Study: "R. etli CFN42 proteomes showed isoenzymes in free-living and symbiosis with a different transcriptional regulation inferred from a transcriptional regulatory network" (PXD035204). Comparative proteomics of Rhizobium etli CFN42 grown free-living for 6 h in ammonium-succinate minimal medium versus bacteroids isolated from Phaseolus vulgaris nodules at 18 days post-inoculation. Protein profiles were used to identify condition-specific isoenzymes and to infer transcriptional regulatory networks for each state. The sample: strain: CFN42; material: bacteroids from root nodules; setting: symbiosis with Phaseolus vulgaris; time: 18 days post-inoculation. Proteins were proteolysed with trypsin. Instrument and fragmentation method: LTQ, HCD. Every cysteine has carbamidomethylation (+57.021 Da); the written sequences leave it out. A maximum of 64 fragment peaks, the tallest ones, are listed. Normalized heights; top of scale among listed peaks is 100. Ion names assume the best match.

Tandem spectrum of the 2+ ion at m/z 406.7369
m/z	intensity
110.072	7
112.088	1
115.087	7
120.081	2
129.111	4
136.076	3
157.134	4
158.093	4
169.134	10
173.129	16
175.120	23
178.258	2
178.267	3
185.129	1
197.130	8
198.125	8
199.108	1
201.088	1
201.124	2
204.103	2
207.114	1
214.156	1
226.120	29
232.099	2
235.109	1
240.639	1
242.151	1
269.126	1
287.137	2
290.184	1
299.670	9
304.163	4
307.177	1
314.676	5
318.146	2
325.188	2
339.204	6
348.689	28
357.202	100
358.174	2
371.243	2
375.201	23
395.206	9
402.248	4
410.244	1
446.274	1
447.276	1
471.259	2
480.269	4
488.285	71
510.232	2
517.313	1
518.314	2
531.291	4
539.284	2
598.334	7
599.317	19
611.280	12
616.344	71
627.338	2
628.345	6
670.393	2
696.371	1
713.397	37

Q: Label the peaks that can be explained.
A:
y1	175.120
y2	304.163
y3	375.201
y4	488.285
y5	616.344
y6	713.397
y6++	357.202
b2	197.130
b3	325.188
y1-NH3	158.093
y2-NH3	287.137
y3-NH3	358.174
y4-NH3	471.259
y5-H2O	598.334
y5-NH3	599.317
y5-H2O++	299.670
y6-NH3	696.371
y6-NH3++	348.689
b3-H2O	307.177
a2	169.134
internal-LA-CO	157.134
internal-LA	185.129
internal-PQ-CO	198.125
internal-AE	201.088
internal-QL-CO	214.156
internal-PQ	226.120
internal-QL	242.151
internal-PQL	339.204
internal-PQLA	410.244
internal-PQLAE	539.284
imm R-NH3	112.088

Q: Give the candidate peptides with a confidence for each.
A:
* VPQLAER, 99%

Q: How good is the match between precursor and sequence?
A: Error in ppm: +5.0 (calculated m/z 406.7349).

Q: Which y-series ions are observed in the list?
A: y1, y2, y3, y4, y5 and y6.

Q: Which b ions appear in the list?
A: b2 and b3.